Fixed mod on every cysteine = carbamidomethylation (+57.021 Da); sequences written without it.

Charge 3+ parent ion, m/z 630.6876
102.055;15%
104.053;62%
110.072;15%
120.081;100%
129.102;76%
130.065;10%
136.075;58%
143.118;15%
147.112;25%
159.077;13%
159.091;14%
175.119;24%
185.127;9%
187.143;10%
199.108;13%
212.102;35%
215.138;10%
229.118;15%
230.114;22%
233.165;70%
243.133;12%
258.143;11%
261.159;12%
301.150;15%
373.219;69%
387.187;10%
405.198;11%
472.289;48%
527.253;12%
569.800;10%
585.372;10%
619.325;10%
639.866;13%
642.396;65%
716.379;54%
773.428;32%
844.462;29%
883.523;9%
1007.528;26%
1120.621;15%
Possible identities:
1. ASAALLDKLYAMGLVPTR | firm, 99%
Modifications: none
Molecular formula: C85H144N22O24S
Theoretical neutral mass: 1889.0445 Da
Mass error: -1.8 ppm
Matched intensity: 53%
Bond coverage: 12 of 17
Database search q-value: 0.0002
Protein: U3 small nucleolar ribonucleoprotein protein IMP3 (Imp3, Q921Y2)
Species: Mus musculus
Precursor neutral mass: 1889.041 Da
Stretches of unproven order: A1-S2, L5-K8, P16-T17
What each peak is: immonium M at 104.053, immonium Y at 136.075, b2 at 159.077, y1 at 175.119, internal AL at 185.127, internal PT at 199.108, b3-H2O at 212.102, internal LD at 229.118, b3 at 230.114, b4 at 301.150, y3 at 373.219, y4 at 472.289, y5 at 585.372, y6 at 642.396, y7 at 773.428, y8 at 844.462, b9 at 883.523, y9 at 1007.528, y10 at 1120.621

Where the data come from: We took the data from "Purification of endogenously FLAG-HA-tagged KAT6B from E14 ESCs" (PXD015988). The sample was taken from Mus musculus. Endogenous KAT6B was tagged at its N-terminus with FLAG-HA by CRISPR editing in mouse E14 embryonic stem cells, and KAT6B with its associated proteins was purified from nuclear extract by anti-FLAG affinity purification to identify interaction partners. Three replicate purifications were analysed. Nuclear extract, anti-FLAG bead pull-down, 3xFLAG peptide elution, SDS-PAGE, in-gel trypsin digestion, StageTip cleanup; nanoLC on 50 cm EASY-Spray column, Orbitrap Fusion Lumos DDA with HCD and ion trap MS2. The sample: strain: E14 embryonic stem cells; material: nuclear extract; genotype: endogenous N-terminal FLAG-HA-tagged Kat6b; treatment: FLAG affinity purification, bait KAT6B; extract: anti-FLAG pull-down eluate, in-gel trypsin digest. Digestion: trypsin. These are HCD spectra acquired on Orbitrap Fusion Lumos.